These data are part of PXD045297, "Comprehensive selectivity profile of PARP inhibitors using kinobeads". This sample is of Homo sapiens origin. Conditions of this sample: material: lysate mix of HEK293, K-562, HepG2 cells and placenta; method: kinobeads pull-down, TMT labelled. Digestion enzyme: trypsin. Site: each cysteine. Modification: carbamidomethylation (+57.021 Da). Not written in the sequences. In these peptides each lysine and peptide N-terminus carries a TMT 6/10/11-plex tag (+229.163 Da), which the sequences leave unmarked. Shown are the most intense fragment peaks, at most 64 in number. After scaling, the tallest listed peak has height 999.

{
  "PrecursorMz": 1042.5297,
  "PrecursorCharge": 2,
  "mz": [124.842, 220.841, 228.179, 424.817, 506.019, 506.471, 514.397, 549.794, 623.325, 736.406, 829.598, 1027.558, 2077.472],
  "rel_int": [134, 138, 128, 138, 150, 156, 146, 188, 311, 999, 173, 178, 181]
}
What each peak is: 623.33 (b3 +YTE) | 736.41 (b4 +L) | 1027.56 (b7 +PHG)
Leading candidate: YTELPHGAISEDQAVGPA, probability 0.60
Measured neutral mass: 2083.045 Da